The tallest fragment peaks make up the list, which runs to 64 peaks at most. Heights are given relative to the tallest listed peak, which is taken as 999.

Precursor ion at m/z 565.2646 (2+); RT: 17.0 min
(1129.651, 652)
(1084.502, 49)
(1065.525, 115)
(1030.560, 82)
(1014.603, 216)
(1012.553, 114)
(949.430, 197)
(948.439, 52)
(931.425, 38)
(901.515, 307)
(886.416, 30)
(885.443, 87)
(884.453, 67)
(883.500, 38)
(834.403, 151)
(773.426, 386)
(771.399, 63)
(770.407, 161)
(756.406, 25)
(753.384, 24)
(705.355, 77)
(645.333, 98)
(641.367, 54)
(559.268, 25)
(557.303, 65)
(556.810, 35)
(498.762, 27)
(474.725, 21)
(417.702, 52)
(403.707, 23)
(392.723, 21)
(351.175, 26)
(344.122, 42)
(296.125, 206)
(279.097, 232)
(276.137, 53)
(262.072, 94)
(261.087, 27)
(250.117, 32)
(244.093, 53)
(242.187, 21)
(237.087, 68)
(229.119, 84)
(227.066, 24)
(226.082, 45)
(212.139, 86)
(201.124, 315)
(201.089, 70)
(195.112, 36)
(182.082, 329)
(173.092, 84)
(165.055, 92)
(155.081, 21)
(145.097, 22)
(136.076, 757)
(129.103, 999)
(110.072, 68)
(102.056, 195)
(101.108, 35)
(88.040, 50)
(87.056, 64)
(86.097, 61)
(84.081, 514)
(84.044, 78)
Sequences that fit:
#1 KM(ox)KETAENY (confidence 0.99)
PTMs: oxidation on M2
Formula: C47H76N12O18S
Share of listed intensity explained: 38%
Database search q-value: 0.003
Protein: Stress-70 protein, mitochondrial (HSPA9, P38646)
Location: 173-181
Neutral mass: 1128.515 Da
Residues whose order the peaks leave open: K1-M2, K3-A6
Matched peaks:
| m/z | ion |
|---|---|
| 84.044 | Imm-E-18 |
| 84.081 | Imm-K-17 |
| 87.056 | Imm-N |
| 101.108 | a1 |
| 102.056 | Imm-E |
| 136.076 | Imm-Y |
| 182.082 | y1 |
| 212.139 | b2-64 |
| 276.137 | b2 |
| 279.097 | y2-17 |
| 296.125 | y2 |
| 417.702 | b7^2+ |
| 474.725 | b8^2+ |
| 705.355 | b6 |
| 770.407 | b7-64 |
| 834.403 | b7 |
| 931.425 | b8-17 |
| 948.439 | b8 |

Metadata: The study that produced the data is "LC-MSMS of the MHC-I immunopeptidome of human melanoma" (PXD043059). Sample from Homo sapiens. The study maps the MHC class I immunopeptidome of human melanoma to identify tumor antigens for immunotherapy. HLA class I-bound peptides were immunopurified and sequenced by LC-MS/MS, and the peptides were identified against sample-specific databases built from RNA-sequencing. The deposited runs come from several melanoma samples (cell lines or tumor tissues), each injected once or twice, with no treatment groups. Recorded for this sample: extract: MHC class I immunoprecipitated peptides. No protease was used to prepare these peptides. The mass spectrometer used for acquisition was orbitrap.